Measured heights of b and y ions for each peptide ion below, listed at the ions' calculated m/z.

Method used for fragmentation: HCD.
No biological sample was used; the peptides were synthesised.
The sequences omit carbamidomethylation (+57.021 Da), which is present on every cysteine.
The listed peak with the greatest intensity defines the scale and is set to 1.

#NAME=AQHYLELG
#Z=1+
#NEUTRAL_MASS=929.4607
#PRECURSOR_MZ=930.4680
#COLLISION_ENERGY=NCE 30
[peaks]
200.10,0.020 b2
337.16,1.000 b3
500.23,0.640 b4
613.31,0.370 b5
731.37,0.180 y6
742.35,0.440 b6
855.44,0.160 b7
//

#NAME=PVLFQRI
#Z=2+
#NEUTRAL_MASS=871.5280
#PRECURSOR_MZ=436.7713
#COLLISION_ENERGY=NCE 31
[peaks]
132.10,0.050 y1
197.13,0.320 b2
288.20,0.020 y2
310.21,0.040 b3
416.26,0.060 y3
563.33,0.570 y4
676.41,1.000 y5
775.48,0.370 y6
//

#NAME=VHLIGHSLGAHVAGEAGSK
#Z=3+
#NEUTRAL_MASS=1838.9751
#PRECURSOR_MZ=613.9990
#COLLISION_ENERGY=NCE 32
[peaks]
147.11,0.130 y1
234.14,0.060 y2
237.13,1.000 b2
291.17,0.090 y3
350.22,0.500 b3
362.20,0.180 y4
372.71,0.050 b7(2+)
428.22,0.130 y9(2+)
457.76,0.030 b9(2+)
463.30,0.050 b4
463.74,0.040 y10(2+)
492.25,0.070 y11(2+)
493.28,0.050 b10(2+)
548.27,0.130 y6
561.81,0.200 b11(2+)
592.31,0.100 y13(2+)
611.35,0.070 b12(2+)
619.30,0.460 y7
657.38,0.050 b6
660.84,0.160 y14(2+)
689.35,0.460 y15(2+)
718.37,0.240 y8
739.90,0.050 b15(2+)
745.89,0.490 y16(2+)
802.43,0.750 y17(2+)
803.93,0.050 b17(2+)
855.43,0.100 y9
926.47,0.070 y10
983.49,0.210 y11
985.56,0.110 b10
1096.57,0.110 y12
1183.61,0.120 y13
//

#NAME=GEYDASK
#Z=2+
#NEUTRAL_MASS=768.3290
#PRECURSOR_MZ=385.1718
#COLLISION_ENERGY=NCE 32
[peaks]
147.11,0.449 y1
187.07,0.461 b2
234.14,0.769 y2
292.14,0.013 y5(2+)
305.18,0.782 y3
350.13,0.218 b3
420.21,0.692 y4
583.27,1.000 y5
//

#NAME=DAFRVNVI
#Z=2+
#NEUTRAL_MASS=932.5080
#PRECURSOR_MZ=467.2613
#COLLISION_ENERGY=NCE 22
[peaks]
132.10,0.540 y1
187.07,0.190 b2
231.17,0.140 y2
334.14,0.010 b3
345.21,0.010 y3
352.18,0.330 b6(2+)
374.23,0.010 y6(2+)
401.71,0.210 b7(2+)
444.28,0.010 y4
490.24,0.080 b4
589.31,0.090 b5
600.38,0.080 y5
703.35,0.850 b6
747.45,0.340 y6
802.42,1.000 b7
//

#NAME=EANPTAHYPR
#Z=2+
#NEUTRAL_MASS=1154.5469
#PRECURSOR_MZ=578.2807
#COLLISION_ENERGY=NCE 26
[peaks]
175.12,0.040 y1
201.09,0.130 b2
272.17,0.220 y2
315.13,0.210 b3
322.17,0.020 y5(2+)
372.69,0.030 y6(2+)
421.22,0.830 y7(2+)
435.24,0.230 y3
478.24,0.650 y8(2+)
513.23,0.020 b5
513.76,0.200 y9(2+)
572.29,0.330 y4
584.27,0.050 b6
643.33,0.190 y5
721.33,0.080 b7
744.38,0.140 y6
841.43,1.000 y7
884.39,0.110 b8
955.47,0.120 y8
//

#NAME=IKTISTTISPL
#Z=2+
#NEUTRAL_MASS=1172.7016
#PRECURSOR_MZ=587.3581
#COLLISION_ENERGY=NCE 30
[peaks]
132.10,0.130 y1
229.15,1.000 y2
242.19,0.070 b2
316.19,0.180 y3
343.23,0.070 b3
429.27,0.060 y4
521.81,0.020 b10(2+)
543.35,0.020 b5
631.37,0.040 y6
644.40,0.030 b6
718.40,0.020 y7
745.45,0.130 b7
858.53,0.090 b8
945.56,0.110 b9
1042.61,0.060 b10
1060.62,0.030 y10
//

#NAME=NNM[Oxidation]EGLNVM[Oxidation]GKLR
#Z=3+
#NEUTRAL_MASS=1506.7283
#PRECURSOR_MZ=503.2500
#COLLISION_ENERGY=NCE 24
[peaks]
175.12,0.043 y1
229.09,0.217 b2
288.20,0.043 y2
310.68,0.065 y5(2+)
360.22,0.065 y6(2+)
376.13,0.109 b3
417.24,0.217 y7(2+)
473.32,0.109 y4
473.78,0.109 y8(2+)
502.29,0.891 y9(2+)
505.17,0.043 b4
566.81,0.826 y10(2+)
620.35,0.109 y5
640.33,1.000 y11(2+)
697.35,0.109 y12(2+)
719.42,0.043 y6
789.32,0.043 b7
//

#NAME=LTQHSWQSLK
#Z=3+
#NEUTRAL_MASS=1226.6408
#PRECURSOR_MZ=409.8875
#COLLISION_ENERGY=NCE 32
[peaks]
147.11,0.720 y1
215.14,0.160 b2
260.20,0.230 y2
347.23,0.420 y3
443.23,0.790 y7(2+)
475.29,0.240 y4
480.26,0.030 b4
557.79,0.350 y9(2+)
567.29,0.030 b5
661.37,0.360 y5
748.40,1.000 y6
753.37,0.020 b6
885.46,0.720 y7
968.46,0.030 b8
//